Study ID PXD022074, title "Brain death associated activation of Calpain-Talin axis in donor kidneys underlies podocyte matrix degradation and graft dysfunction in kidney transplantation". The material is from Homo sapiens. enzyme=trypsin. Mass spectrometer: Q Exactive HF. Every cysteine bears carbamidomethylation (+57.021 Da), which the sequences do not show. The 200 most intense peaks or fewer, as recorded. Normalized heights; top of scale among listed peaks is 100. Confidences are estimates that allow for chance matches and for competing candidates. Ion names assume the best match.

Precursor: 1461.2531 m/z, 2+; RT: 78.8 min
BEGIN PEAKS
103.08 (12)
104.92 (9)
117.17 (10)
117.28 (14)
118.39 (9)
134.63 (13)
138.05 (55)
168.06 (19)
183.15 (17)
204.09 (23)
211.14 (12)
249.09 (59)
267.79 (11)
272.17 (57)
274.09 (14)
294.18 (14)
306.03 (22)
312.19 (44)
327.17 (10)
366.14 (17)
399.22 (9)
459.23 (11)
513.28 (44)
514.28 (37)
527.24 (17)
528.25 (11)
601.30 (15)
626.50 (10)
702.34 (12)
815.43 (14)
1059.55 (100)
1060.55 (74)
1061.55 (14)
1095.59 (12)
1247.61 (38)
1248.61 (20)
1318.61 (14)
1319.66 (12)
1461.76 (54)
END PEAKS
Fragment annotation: y9 = 1059.55, b2 = 249.09, internal PLT = 312.19, y11 = 1247.61, y11 iso1 = 1248.61, y4-17 = 527.24, y5 = 601.30, y7 = 815.43, y6 = 702.34, b4 = 459.23, y4-17 iso1 = 528.25, internal PLTS = 399.22
Possible peptides:
1. TM(+15.99)PLTSTSLTIGSLALAGMPFLTGFYSK (confidence 90%)
Modified residues: oxidation on M2
Formula: C133H213N29O40S2
Precursor error: -1.7 ppm
Matched intensity: 37%
Cleavages seen: 7 of 27
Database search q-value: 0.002
Protein's organism: Homo sapiens